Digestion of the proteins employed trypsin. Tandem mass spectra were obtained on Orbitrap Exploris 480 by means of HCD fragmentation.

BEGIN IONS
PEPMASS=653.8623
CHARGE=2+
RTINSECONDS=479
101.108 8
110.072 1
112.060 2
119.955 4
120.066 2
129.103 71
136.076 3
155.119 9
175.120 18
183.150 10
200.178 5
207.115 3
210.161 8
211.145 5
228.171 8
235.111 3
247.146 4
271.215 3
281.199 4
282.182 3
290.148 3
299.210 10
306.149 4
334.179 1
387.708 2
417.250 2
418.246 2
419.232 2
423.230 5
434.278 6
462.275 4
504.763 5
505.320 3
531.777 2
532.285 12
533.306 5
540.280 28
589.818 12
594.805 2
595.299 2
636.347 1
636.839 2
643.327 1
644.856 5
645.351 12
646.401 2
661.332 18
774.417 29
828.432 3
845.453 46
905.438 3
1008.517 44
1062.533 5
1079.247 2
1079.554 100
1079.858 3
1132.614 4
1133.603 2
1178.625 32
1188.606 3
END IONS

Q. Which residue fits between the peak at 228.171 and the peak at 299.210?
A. For a gap of 71.039, the match is alanine (A), with residue mass 71.037.

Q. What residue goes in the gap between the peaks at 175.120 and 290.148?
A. The observed gap, 115.028, agrees with the residue mass of aspartate (D), 115.027.

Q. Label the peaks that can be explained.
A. 175.120: y1 +R; 290.148: y2 +D; 418.246: y3 +K; 532.285: y4 +N; 661.332: y5 +E; 774.417: y6 +L; 387.708: y6^2; 845.453: y7 +A; 423.230: y7^2; 1008.517: y8 +Y; 504.763: y8^2; 1079.554: y9 +A; 540.280: y9^2; 1178.625: y10 +V; 589.818: y10^2; 228.171: b2 +KV; 299.210: b3 +A; 462.275: b4 +Y; 533.306: b5 +A; 646.401: b6 +L; 1132.614: b10; 828.432: y7-NH3; 1062.533: y9-NH3; 210.161: b2-H2O; 211.145: b2-NH3; 281.199: b3-H2O; 282.182: b3-NH3; 101.108: a1; 200.178: a2; 271.215: a3; 434.278: a4; 505.320: a5; 644.856: precursor-H2O^2; 645.351: precursor-NH3^2; 207.115: internal-AY-CO; 235.111: internal-AY; 306.149: internal-AYA; 334.179: internal-VAY; 419.232: internal-AYAL; 136.076: imm. Y

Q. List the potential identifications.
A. KVAYALENKDR 99%

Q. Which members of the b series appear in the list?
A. b2, b3, b4, b5, b6 and b10.